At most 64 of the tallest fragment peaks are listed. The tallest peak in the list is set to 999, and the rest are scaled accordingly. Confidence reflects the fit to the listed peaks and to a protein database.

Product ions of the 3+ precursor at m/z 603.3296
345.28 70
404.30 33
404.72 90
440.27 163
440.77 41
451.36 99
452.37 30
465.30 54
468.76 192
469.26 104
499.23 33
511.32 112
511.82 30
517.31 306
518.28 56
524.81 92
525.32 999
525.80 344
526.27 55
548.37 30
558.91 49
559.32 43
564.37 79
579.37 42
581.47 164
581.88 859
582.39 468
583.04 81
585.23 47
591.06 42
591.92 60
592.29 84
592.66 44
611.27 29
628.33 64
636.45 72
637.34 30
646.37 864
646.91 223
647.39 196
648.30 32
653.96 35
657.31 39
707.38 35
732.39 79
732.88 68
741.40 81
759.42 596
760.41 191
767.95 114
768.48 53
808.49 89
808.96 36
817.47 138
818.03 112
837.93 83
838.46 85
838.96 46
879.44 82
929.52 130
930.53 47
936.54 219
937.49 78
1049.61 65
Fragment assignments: y3 345.28 | b1 404.30 | b4++ 404.72 | b5++ 440.27 | y9++ 465.30 | b6++ 468.76 | y5 517.31 | y5 iso1 518.28 | b7++ 525.32 | b2 564.37 | b8++ 581.88 | y6-H2O 628.33 | y6 646.37 | b11++ 732.39 | y7-H2O 741.40 | y7 759.42 | y7 iso1 760.41 | b12++ 767.95 | b4 808.49 | b13++ 817.47 | b5 879.44 | y9 929.52 | y9 iso1 930.53 | b6 936.54 | b6 iso1 937.49 | b7 1049.61
First choice: [+304.2071]-VC[+57.0215]PFAGILEN[+0.9840]GAVR, probability 90%
PTMs: a TMTpro tag on the N-terminus, carbamidomethylation on C2 and deamidation on N10
Monoisotopic mass: 1806.9623 Da
Precursor mass error: +2.6 ppm
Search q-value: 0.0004
Observed mass: 1806.967 Da
Order not fixed by the main ion series: P3-F4, N10-G11

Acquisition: The sample under study is from Macaca mulatta. Adult male rhesus macaques consumed daily THC edibles with stepwise dose increases, then stopped THC; each animal served as its own control. Seminal fluid was sampled before THC, at moderate and heavy THC doses, and after discontinuation, and compared by TMT quantitative proteomics. Enzymatic digestion was performed using trypsin. Analysis was carried out on Orbitrap Fusion. Fragment tolerance: 0.5 m/z.